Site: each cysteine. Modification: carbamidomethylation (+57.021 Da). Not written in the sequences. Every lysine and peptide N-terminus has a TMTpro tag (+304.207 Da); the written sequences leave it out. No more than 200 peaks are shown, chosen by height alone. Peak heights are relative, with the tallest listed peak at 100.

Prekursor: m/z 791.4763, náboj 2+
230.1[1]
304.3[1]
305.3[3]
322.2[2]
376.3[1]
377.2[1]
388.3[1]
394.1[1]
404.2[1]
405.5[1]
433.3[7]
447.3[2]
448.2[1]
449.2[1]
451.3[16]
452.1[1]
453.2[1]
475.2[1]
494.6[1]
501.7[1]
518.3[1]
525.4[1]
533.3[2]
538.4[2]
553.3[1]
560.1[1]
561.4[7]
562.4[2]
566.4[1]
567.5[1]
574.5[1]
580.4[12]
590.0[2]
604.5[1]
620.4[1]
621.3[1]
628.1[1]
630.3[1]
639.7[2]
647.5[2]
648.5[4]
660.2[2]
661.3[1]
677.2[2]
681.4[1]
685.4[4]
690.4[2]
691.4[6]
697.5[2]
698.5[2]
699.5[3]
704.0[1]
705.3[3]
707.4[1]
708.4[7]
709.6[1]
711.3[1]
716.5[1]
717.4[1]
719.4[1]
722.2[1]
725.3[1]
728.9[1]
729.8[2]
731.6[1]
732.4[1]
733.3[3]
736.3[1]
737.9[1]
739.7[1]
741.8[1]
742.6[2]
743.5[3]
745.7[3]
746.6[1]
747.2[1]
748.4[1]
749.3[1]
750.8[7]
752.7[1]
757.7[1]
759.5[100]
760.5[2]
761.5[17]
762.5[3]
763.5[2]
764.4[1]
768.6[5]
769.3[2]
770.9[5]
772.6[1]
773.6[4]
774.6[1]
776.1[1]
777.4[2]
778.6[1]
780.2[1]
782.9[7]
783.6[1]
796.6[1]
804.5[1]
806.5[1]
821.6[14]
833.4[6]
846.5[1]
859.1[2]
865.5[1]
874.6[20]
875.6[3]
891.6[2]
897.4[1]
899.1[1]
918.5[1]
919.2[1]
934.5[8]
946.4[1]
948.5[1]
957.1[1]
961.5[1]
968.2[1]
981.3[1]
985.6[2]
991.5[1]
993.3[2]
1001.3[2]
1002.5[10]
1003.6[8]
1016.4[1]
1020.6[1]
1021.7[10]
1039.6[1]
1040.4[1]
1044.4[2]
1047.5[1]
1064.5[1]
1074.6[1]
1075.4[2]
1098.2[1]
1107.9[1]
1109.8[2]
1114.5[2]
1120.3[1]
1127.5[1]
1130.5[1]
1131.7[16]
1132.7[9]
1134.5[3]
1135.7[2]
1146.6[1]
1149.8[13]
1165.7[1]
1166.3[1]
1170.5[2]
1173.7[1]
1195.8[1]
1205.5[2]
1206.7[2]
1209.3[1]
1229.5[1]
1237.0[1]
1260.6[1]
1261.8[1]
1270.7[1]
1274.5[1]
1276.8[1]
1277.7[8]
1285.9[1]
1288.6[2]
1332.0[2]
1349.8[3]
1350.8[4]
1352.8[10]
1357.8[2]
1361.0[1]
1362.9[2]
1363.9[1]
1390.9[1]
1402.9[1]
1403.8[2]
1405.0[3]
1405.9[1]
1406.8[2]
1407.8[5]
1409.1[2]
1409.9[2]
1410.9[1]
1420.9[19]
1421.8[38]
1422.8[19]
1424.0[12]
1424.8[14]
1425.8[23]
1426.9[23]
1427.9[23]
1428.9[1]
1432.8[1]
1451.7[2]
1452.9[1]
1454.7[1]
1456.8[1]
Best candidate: QQSLLQEK
How sure: near certain
Formula: C57[13C]14H122N14[15N]4O21
Error: -0.2 ppm
Bonds covered: 7 of 7
Protein match: Glutamate-rich protein 1 (ERICH1, Q86X53)
Residues: 139-146
Taxon: Homo sapiens
Measured neutral mass: 1580.938 Da
Fragment matches: 451.3 y1, 561.4 b2, 580.4 y2, 648.5 b3, 691.4 y3-NH3, 708.4 y3, 743.5 b4-H2O, 761.5 b4, 762.5 b4 M+1, 821.6 y4, 874.6 b5, 875.6 b5 M+1, 934.5 y5, 1002.5 b6, 1021.7 y6, 1131.7 b7, 1149.8 y7

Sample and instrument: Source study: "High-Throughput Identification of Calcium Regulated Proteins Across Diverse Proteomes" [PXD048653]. Species sampled: Homo sapiens. Conditions of this sample: strain: HEK293T; material: cell lysate, soluble fraction after heating; treatment: thermal gradient 42-62 °C (PISA); fraction: 3. The sample was digested using trypsin. Recorded with CID fragmentation (instrument: Orbitrap Eclipse). Fragment tolerance: 0.5 m/z.